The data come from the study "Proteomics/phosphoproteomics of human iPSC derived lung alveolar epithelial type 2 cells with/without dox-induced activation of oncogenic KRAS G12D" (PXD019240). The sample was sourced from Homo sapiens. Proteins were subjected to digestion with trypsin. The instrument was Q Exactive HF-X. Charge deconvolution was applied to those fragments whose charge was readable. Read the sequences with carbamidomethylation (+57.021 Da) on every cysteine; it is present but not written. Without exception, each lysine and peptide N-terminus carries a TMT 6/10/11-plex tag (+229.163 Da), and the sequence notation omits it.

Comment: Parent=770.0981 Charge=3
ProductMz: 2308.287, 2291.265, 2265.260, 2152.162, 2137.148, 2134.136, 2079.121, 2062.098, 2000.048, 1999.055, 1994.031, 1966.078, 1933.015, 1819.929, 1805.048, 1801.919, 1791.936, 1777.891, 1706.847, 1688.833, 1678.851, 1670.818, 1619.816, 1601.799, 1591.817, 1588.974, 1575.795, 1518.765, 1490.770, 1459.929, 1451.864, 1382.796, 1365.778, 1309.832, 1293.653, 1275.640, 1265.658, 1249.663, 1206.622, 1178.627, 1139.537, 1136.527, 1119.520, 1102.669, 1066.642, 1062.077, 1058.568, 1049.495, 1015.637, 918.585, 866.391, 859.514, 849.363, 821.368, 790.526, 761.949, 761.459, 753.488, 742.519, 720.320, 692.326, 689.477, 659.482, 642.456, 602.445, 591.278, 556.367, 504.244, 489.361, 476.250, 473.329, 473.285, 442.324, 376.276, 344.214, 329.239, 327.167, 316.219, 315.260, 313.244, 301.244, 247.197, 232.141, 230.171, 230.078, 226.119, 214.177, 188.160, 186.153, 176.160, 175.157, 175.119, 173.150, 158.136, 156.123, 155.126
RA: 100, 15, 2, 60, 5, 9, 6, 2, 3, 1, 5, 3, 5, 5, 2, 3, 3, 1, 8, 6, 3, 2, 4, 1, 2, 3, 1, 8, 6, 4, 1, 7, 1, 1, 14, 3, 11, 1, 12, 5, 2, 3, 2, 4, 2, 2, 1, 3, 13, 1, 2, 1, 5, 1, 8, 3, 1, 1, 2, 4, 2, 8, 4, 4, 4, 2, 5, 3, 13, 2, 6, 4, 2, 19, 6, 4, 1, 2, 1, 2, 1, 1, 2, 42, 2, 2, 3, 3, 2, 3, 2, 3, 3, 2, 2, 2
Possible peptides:
  NCSEEKSPQTSILK (almost certain, 99%)
Mods: only the fixed ones
Formula: C90[13C]12H173N22[15N]3O32S
Calculated monoisotopic mass: 2307.2713 Da
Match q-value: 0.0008
Observed mass: 2307.272 Da
Residues the ladder does not order: none
Annotation: 376.28 = y1 +K | 489.36 = y2 +L | 602.45 = y3 +I | 689.48 = y4 +S | 790.53 = y5 +T | 918.59 = y6 +Q | 1015.64 = y7 +P | 1102.67 = y8 +S | 1459.93 = y9 +K | 1588.97 = y10 +E | 859.51 = y11²⁺ +E | 1805.05 = y12 +S | 344.21 = b1 +N | 504.24 = b2 +C | 591.28 = b3 +S | 720.32 = b4 +E | 849.36 = b5 +E | 1206.62 = b6 +K | 1293.65 = b7 +S | 1518.77 = b9 +PQ | 1619.82 = b10 +T | 1706.85 = b11 +S | 1819.93 = b12 +I | 1933.02 = b13 +L | 1275.64 = b7-H2O | 1601.80 = b10-H2O | 1688.83 = b11-H2O | 1801.92 = b12-H2O | 316.22 = a1 | 476.25 = a2 | 692.33 = a4 | 821.37 = a5 | 1178.63 = a6 | 1265.66 = a7 | 1490.77 = a9 | 1591.82 = a10 | 1678.85 = a11 | 1791.94 = a12 | 2308.29 = precursor | 327.17 = internal-PQT | 230.17 = whole tag